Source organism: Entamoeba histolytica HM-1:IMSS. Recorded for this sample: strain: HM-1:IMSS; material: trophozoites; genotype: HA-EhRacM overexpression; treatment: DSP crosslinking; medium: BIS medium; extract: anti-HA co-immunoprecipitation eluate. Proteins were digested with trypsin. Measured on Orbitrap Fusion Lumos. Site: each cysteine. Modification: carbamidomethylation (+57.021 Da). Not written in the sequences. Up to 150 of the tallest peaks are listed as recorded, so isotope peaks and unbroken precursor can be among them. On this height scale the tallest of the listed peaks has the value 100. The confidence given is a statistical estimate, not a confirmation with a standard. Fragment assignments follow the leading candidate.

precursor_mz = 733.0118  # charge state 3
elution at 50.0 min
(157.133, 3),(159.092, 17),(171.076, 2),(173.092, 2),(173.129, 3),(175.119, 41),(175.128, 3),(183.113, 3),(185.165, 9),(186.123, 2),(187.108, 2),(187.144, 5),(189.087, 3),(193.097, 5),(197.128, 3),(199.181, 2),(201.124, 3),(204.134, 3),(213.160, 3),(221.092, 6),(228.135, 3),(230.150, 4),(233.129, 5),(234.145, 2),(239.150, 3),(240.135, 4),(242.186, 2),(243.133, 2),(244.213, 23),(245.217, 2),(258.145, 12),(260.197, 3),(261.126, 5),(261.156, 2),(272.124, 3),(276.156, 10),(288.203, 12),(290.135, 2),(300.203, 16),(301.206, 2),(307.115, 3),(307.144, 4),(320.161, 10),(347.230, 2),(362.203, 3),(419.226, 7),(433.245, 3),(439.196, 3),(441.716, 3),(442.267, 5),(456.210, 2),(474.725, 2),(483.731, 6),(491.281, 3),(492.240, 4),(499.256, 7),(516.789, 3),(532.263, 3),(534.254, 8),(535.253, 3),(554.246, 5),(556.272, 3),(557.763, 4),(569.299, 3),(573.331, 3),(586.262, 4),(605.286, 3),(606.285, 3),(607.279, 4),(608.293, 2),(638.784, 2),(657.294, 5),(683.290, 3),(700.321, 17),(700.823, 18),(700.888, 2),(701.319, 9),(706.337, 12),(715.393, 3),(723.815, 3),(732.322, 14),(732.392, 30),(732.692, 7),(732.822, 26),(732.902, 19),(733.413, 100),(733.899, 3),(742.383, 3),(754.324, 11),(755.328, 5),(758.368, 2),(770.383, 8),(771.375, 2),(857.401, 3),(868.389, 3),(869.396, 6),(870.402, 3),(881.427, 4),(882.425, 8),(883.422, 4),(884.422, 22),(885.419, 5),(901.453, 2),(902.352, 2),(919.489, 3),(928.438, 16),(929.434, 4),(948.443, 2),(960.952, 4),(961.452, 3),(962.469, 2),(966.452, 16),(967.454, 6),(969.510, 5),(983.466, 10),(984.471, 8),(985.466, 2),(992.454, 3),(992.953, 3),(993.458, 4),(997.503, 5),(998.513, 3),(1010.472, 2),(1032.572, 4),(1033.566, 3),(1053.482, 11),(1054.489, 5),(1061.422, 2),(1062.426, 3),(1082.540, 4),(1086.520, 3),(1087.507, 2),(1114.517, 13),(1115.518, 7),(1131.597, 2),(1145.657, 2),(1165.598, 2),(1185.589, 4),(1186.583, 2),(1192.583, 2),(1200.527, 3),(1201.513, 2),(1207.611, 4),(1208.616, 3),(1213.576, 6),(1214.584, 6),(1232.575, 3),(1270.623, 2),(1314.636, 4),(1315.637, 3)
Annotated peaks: 204.134 y(2), 261.156 y(3), 362.203 y(4), 419.226 y(5), 534.254 y(6), 605.286 y(7), 706.337 y(8), 869.396 y(9), 966.452 y(10), 483.731 y(10)++, 1053.482 y(11), 1200.527 y(12), 992.454 y(19)++, 586.262 b(5), 657.294 b(6), 770.383 b(7), 884.422 b(8), 997.503 b(9), 499.256 b(9)++, 186.123 y(2)-H2O, 187.108 y(2)-NH3, 173.092 y(4)-NH3++, 948.443 y(10)-H2O, 474.725 y(10)-H2O++, 1213.576 b(11)-H2O, 607.279 b(11)-H2O++, 742.383 a(7), 969.510 a(9), 535.253 y(6) isotope, 870.402 y(9) isotope, 885.419 b(8) isotope, 967.454 y(10) isotope, 992.953 y(19)++ isotope, 993.458 y(19)++ 2nd isotope, 998.513 b(9) isotope, 1054.489 y(11) isotope, 1214.584 b(11)-H2O isotope
Shortlist: {"GRENEALNLM(ox)SPYTAN(deam)GTGGK": "99%"}
Chemical formula: C90H145N27O35S | Precursor error: +0.8 ppm | Matched intensity: 21% | Bonds covered: 16 of 20 | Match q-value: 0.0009 | From protein: Uncharacterized protein (EHI_049680, C4LUG9) | Position in protein: 353-373 | Protein's organism: Entamoeba histolytica